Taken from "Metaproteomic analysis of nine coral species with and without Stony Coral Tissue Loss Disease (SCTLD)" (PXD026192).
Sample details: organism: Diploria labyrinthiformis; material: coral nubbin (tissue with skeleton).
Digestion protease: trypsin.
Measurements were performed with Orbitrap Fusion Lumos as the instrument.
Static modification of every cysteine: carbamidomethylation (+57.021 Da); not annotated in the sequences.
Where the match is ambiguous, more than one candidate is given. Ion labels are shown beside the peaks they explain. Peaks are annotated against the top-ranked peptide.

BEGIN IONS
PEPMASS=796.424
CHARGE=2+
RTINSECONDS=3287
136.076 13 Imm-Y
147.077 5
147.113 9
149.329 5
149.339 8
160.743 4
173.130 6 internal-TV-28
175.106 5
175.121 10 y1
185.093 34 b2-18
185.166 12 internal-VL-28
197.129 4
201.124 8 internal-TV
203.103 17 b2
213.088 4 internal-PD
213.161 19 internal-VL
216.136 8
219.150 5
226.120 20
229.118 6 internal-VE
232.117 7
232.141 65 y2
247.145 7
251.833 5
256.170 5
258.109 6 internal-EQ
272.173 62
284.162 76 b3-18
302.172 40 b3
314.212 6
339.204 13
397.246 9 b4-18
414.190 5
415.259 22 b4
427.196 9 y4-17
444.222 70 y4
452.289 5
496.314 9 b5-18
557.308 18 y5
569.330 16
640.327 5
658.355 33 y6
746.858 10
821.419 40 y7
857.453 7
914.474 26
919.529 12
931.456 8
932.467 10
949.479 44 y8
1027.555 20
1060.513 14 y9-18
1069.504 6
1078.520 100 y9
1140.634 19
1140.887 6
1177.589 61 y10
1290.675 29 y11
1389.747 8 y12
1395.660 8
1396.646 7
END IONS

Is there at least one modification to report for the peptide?
None to report.

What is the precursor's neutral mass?
1590.833 Da [(m/z − 1.00728) × 2].

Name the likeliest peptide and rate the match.
TTVLVEQYTLPDGR
How sure: firm

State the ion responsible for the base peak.
Assignment for m/z 1078.520: y9, i.e. the last 9 residues (EQYTLPDGR), charge 1+.

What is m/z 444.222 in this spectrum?
The peak at m/z 444.222 comes from y4, that is, the last 4 residues (PDGR), charge 1+.